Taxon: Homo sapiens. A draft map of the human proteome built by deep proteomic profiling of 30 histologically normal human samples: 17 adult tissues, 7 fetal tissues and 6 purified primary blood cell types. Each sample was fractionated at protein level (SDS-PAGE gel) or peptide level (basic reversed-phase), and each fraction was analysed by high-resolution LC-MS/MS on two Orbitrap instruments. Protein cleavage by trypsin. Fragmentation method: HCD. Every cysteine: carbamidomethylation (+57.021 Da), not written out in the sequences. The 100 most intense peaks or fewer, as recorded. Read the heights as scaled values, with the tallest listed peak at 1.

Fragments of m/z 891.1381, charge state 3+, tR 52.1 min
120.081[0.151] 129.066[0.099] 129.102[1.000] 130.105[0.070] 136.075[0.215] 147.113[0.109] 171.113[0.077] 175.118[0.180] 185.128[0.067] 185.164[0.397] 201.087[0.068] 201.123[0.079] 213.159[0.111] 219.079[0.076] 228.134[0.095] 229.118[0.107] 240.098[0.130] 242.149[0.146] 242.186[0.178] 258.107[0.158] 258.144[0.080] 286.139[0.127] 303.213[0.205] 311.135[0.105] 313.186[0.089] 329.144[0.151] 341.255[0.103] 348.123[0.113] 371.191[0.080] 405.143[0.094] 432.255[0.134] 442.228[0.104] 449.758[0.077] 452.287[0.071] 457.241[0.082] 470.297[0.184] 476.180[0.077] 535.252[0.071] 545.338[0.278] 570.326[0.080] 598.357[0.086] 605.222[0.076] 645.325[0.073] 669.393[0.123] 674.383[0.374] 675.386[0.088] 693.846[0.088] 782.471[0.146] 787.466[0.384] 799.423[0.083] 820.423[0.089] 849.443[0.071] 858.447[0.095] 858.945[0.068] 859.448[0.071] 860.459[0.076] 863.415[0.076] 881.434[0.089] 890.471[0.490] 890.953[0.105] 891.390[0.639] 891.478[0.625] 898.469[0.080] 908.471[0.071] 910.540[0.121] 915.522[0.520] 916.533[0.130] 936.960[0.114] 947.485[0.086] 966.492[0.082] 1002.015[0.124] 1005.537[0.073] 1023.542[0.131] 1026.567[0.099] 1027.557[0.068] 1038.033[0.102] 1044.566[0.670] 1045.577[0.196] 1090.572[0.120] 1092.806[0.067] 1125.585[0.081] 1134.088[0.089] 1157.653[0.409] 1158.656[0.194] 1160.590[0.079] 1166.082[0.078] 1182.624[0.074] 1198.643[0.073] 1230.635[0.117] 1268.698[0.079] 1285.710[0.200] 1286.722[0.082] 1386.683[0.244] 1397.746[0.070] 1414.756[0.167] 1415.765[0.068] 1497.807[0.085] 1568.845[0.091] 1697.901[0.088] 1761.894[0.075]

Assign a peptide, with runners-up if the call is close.
VLKEQALQEAM(+15.99)EQLEQLELERK
Confidence: secure
Other contenders: -

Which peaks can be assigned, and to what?
y1-H2O 129.10, y1-H2O iso1 130.11, y1 147.11, internal AL 185.13, a2 185.16, internal EA 201.09, b2 213.16, internal AM(+15.99) 219.08, internal EQ-H2O 240.10, internal LQ 242.15, internal LK 242.19, internal EQ 258.11, internal KE 258.14, y2 303.21, internal EQA-H2O 311.14, internal QAL 313.19, internal EQA 329.14, b3 341.26, internal EAM(+15.99) 348.12, internal LQE 371.19, internal M(+15.99)EQ 405.14, y3 432.26, internal EQAL 442.23, y7-NH3++ 449.76, b4-H2O 452.29, internal KEQA 457.24, b4 470.30, internal QEAM(+15.99) 476.18, y4 545.34, y9-H2O++ 570.33, b5 598.36, b6 669.39, y5 674.38, y5 iso1 675.39, b12++ 693.85, b7 782.47, y6 787.47, y20+++ 820.42, y14-CH4SO++ 849.44, y14++ 881.43, b8 910.54, y7 915.52, y7 iso1 916.53, y15-NH3++ 936.96, y16++ 1002.02, y8-H2O 1026.57, y8-NH3 1027.56, y8 1044.57, y8 iso1 1045.58, y9 1157.65, y9 iso1 1158.66, y19++ 1166.08, y10-NH3 1268.70, y10 1285.71, y10 iso1 1286.72, b12 1386.68, y11-NH3 1397.75, y11 1414.76, y11 iso1 1415.77, y14 1761.89